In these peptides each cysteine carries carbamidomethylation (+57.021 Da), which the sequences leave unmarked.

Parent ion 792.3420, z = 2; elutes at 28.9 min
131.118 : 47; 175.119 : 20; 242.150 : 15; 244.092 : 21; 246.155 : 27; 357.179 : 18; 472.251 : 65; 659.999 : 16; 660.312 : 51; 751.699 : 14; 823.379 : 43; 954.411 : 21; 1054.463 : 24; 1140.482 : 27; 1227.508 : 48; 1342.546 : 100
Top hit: IQDSGEMYGMPEAR - 99%
Elemental formula: C65H102N18O24S2; Bonds covered: 9 of 13; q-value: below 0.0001; Protein: Zn-dependent hydrolase, glyoxalase II family (CCNA_01241, A0A0H3C7G9); Position in protein: 96-109; Species: Caulobacter vibrioides; Measured neutral mass: 1582.669 Da
Peak identities:
131.118 : 47 (?); 175.119 : 20 (y1); 242.150 : 15 (b2); 244.092 : 21 (int(QD)); 246.155 : 27 (y2); 357.179 : 18 (b3); 472.251 : 65 (y4); 659.999 : 16 (?); 660.312 : 51 (y6); 751.699 : 14 (?); 823.379 : 43 (y7); 954.411 : 21 (y8); 1054.463 : 24 (?); 1140.482 : 27 (y10); 1227.508 : 48 (y11); 1342.546 : 100 (y12)

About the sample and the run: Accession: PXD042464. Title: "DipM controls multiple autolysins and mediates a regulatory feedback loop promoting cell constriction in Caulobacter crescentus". The biological source of the sample is Caulobacter vibrioides. Recorded for this sample: strain: NA1000 derivative; material: cells; extract: anti-FLAG co-immunoprecipitation after formaldehyde crosslinking. The proteins underwent trypsin digestion. Fragmentation was carried out by HCD, with Q Exactive Plus as the instrument.